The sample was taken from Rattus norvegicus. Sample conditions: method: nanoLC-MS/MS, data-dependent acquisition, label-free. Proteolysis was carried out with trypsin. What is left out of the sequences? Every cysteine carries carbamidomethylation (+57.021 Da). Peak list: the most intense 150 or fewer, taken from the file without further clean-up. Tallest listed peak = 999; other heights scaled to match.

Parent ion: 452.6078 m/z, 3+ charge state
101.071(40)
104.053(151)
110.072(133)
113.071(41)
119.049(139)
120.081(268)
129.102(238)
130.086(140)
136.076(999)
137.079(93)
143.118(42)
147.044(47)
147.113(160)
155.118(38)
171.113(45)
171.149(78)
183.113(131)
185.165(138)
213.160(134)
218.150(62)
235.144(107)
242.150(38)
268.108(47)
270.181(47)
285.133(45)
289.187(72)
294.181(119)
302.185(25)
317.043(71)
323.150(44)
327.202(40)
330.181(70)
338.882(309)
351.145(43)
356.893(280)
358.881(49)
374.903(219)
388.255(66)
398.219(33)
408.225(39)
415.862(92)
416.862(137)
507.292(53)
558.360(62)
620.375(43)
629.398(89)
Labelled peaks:
- M immonium, 104.053
- y1-H2O, 129.102
- y1-NH3, 130.086
- y1, 147.113
- a2, 185.165
- b2, 213.160
- y2, 218.150
- int(AGL), 242.150
- int(GLV), 270.181
- y3, 289.187
- int(VVGA), 327.202
- y4, 388.255
- y6, 558.360
- y7, 629.398
Matches: {"IVVVGAGMAGLVAAK": "99%"}
Modifications: none | Chemical formula: C61H110N16O16S | Monoisotopic mass: 1354.8006 Da | Precursor error: +0.7 ppm | Backbone bonds with an ion: 7 of 14 | Protein: Amine oxidase (Lao1, A6JZK6) | Position in protein: 60-74 | Residues the ladder does not order: I1-V2, V3-M8, G10-L11